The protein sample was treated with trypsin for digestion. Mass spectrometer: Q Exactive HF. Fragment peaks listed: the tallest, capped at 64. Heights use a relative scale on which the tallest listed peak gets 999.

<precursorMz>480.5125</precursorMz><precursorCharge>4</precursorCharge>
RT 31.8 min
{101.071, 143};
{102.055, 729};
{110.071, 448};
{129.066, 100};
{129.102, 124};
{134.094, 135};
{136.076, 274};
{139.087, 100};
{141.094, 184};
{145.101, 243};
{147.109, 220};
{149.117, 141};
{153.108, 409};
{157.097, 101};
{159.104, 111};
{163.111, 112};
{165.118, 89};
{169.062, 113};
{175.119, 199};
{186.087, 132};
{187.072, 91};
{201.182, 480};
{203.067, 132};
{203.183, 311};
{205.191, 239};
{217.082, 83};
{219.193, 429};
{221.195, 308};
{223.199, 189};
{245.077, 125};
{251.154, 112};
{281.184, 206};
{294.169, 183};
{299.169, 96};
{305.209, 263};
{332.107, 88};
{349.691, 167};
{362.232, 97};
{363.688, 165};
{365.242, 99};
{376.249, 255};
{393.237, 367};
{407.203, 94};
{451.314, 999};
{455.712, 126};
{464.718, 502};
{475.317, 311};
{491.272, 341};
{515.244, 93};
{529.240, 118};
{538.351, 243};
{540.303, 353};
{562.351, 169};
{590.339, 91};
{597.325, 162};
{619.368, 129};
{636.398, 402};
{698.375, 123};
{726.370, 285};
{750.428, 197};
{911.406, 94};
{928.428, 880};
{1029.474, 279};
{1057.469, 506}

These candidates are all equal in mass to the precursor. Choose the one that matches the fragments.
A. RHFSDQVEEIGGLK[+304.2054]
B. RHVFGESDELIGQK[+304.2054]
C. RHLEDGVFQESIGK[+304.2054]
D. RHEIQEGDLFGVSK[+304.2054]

RHVFGESDELIGQK[+304.2054], choice B.

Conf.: 99%
Assigned peaks: 451.314: y1; 636.398: y3; 294.169: b2; 393.237: b3; 540.303: b4; 597.325: b5; 299.169: b5²⁺; 726.370: b6; 363.688: b6²⁺; 407.203: b7²⁺; 928.428: b8; 464.718: b8²⁺; 1057.469: b9; 529.240: b9²⁺; 562.351: y2-NH3; 619.368: y3-NH3; 911.406: b8-NH3; 455.712: b8-H2O²⁺; 365.242: a3; 698.375: a6; 1029.474: a9; 169.062: int. GE-H2O; 186.087: int. GQ; 187.072: int. GE; 203.067: int. SD; 217.082: int. ES; 245.077: int. DE; 332.107: int. ESD; 101.071: immonium Q; 102.055: immonium E; 110.071: immonium H